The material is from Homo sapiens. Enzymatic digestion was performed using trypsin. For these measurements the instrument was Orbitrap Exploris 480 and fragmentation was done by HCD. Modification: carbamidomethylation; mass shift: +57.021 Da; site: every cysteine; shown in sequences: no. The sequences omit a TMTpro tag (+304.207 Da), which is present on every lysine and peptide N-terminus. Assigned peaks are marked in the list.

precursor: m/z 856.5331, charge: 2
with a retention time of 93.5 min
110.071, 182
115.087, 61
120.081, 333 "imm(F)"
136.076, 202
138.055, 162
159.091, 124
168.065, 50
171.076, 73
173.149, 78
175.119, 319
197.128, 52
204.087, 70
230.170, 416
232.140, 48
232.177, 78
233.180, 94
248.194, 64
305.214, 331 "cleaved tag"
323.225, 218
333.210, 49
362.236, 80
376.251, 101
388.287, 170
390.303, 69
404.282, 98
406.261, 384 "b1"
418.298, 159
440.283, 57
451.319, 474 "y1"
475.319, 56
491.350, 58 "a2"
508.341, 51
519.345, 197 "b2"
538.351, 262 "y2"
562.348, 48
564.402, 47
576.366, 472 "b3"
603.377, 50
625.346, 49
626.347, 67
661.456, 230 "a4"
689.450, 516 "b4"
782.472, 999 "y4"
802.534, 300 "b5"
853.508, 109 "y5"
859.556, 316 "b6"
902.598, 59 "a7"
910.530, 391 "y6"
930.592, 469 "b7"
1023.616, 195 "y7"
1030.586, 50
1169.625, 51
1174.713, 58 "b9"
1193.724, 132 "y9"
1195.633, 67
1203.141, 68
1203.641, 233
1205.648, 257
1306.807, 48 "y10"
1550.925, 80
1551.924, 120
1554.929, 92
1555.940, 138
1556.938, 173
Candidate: TIGIIGAPFSK [99%]
Modifications: only the fixed ones | Monoisotopic mass: 1711.0529 Da | Error: -0.8 ppm | Explained intensity: 57% | Bond coverage: 9 of 10 | From protein: Arginase-1 (ARG1, P05089) | Location: 7-17 | Taxon: Homo sapiens | Neutral mass: 1711.052 Da | Residues whose order the peaks leave open: P8-F9